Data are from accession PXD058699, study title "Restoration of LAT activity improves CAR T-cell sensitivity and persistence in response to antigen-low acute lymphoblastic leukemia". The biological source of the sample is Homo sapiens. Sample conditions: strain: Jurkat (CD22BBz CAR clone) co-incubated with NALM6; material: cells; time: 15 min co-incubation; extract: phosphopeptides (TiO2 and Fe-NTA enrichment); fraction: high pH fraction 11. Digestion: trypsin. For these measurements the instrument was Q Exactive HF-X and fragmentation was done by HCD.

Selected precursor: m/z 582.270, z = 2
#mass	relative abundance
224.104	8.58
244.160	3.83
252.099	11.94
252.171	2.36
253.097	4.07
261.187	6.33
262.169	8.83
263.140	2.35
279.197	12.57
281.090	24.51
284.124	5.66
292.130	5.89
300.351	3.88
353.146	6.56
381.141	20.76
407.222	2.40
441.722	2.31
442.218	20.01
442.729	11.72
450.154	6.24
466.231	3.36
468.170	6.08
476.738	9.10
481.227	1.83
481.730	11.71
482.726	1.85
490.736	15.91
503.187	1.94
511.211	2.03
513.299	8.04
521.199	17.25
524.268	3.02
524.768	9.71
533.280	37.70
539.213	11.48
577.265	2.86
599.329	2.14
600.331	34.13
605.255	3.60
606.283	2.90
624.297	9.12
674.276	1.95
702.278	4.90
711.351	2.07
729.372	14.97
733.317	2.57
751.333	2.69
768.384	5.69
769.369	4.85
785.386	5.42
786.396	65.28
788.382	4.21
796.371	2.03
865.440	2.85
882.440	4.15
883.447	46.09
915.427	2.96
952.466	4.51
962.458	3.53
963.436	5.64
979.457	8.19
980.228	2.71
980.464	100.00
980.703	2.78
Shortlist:
#1 LS[+79.9663]PGESAYQK[+4.0251] (confidence 99%)
Calculated mass: 1162.5209 Da; Intensity explained: 48%; Bond coverage: 6 of 9; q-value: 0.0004; Source protein: Phostensin (PPP1R18, Q6NYC8); Position in protein: 223-232
Fragment matches: y7 = 786.396, y8 = 883.447, precursor-H3PO4^2 = 533.280, y5 = 600.331, b2 = 281.090, y6 = 729.372, y2 = 279.197, b7-H3PO4 = 624.297, y9-H3PO4^2 = 476.738, y2-NH3 = 262.169, y4 = 513.299, y2-H2O = 261.187, internal-YQ = 292.130, y7-H2O = 768.384, internal-PGE = 284.124, y7-NH3 = 769.369, y9-H3PO4 = 952.466, a2 = 253.097, internal-PGESAY = 605.255, b5-H3PO4 = 466.231, b9-H3PO4 = 915.427, y8-H2O = 865.440